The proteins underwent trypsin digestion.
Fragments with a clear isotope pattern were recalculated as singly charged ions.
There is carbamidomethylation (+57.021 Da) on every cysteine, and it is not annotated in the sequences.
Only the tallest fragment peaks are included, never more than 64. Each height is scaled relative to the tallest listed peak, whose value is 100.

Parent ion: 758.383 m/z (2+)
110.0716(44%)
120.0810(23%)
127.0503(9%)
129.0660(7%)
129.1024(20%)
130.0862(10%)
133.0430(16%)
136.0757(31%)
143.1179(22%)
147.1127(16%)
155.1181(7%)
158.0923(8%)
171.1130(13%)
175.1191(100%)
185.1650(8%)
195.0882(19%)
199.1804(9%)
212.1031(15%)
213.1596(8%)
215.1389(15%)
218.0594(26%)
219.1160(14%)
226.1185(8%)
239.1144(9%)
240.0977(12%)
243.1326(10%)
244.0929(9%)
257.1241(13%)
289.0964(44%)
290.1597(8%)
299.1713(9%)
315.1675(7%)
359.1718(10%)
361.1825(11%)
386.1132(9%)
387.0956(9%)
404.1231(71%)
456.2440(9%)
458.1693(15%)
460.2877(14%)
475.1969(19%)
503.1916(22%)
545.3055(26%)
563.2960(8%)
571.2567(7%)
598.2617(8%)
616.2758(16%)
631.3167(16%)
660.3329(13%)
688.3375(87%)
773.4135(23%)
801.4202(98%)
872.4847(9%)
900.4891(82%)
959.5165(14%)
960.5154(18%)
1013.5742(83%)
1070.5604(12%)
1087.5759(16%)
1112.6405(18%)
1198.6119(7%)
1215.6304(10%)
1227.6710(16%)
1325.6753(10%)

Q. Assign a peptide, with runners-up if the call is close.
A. CGADVLVIGGANVDR
Posterior probability: 99%

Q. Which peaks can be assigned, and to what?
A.
int. GA	129.0660
a1	133.0430
int. IG-CO	143.1179
y1-NH3	158.0923
int. IG	171.1130
y1	175.1191
int. VL-CO	185.1650
int. VL	213.1596
b2	218.0594
int. GAD	244.0929
b3	289.0964
int. IGGA	299.1713
b4-H2O	386.1132
b4	404.1231
a5	475.1969
b5	503.1916
b6-H2O	598.2617
b6	616.2758
y6	631.3167
y7	688.3375
y8	801.4202
y9	900.4891
y10	1013.5742
y11	1112.6405
y12	1227.6710

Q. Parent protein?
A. Uncharacterized protein LOC118262358 (LOC118262358, A0A9R0DUM2, Spodoptera frugiperda), residues 376 to 390 (not unique: other genes encoding it, 1).

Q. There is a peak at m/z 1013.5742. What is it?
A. m/z 1013.5742: y10, the last 10 residues (LVIGGANVDR), charge 1+.

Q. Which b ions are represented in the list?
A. b2, b3, b4, b5 and b6.

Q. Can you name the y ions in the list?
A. y1, y6, y7, y8, y9, y10, y11 and y12.